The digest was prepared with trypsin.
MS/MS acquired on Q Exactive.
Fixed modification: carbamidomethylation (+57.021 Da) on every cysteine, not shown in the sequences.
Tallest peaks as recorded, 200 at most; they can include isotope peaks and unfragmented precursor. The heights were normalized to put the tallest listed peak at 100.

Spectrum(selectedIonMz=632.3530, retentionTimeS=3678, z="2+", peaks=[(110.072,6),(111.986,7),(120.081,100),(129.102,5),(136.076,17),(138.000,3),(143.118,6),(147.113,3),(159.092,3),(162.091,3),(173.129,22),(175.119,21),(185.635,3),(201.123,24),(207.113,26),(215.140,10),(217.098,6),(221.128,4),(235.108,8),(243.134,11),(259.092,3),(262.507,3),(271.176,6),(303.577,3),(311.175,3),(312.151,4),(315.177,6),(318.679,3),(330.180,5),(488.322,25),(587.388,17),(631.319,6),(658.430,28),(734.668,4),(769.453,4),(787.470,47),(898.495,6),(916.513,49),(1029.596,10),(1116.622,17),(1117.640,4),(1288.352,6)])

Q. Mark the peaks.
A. imm(F) (120.08); int. SL-CO (173.13); y1 (175.12); int. SL (201.12); a2 (207.11); int. LE-CO (215.14); b2-H2O (217.10); b2 (235.11); int. LE (243.13); int. EE (259.09); y2-NH3 (271.18); b3-H2O (330.18); y4 (488.32); y5 (587.39); y6 (658.43); y7-H2O (769.45); y7 (787.47); y8-H2O (898.50); y8 (916.51); y9 (1029.60); y10 (1116.62)

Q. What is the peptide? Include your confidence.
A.
#1 FSLEEAVTVLR	0.99

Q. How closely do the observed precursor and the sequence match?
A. The expected m/z is 632.3508, making the error +3.5 ppm.

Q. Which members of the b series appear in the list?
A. b2.

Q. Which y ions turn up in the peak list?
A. y1, y4, y5, y6, y7, y8, y9 and y10.

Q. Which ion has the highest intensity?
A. The peak at m/z 120.081 is the ion imm(F), which here means the immonium ion of phenylalanine.